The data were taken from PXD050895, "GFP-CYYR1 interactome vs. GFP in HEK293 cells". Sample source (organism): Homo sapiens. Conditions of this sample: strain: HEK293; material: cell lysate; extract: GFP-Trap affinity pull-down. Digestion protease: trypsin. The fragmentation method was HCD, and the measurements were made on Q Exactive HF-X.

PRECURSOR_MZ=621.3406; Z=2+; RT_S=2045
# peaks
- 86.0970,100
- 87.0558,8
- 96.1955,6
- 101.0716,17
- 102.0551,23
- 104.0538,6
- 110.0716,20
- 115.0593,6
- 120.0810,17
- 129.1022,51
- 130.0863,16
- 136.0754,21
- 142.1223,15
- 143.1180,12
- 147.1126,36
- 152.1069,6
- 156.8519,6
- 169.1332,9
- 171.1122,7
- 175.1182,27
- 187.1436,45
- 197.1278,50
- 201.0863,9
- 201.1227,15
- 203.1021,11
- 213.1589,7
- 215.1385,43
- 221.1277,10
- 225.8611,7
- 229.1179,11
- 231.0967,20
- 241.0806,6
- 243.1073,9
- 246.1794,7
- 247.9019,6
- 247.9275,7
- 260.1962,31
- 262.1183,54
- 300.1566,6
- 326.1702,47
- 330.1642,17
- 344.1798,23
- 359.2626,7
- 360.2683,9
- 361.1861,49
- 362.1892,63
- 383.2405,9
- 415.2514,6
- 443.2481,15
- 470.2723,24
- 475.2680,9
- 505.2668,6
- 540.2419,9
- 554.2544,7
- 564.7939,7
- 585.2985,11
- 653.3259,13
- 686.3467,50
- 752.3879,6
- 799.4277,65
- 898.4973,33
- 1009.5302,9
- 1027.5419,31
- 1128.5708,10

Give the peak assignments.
[(86.0970, "L/I immonium"), (799.4277, "y7"), (129.1022, "y1-H2O"), (197.1278, "b2-H2O"), (686.3467, "y6"), (326.1702, "b3-H2O"), (187.1436, "a2"), (215.1385, "b2"), (147.1126, "y1"), (898.4973, "y8"), (1027.5419, "y9"), (470.2723, "y4"), (102.0551, "E immonium"), (344.1798, "b3"), (231.0967, "int(TE)"), (110.0716, "H immonium"), (330.1642, "int(TEV)"), (130.0863, "y1-NH3"), (443.2481, "b4"), (201.1227, "int(EV-CO)"), (585.2985, "y5"), (229.1179, "int(EV)"), (203.1021, "int(TE-CO)"), (1128.5708, "y10"), (383.2405, "y3"), (1009.5302, "y9-H2O"), (246.1794, "y2"), (564.7939, "y10²⁺"), (213.1589, "int(VL)"), (415.2514, "a4"), (505.2668, "y9-H2O²⁺")]

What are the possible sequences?
#1 LTEVLTDSHVK (firm)

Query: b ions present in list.
b2, b3 and b4.

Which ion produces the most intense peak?
m/z 86.0970 is assigned as L/I immonium, that is, the immonium ion of leucine or isoleucine.

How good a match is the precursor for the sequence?
The mass error is +0.3 ppm, as the calculated m/z is 621.3404.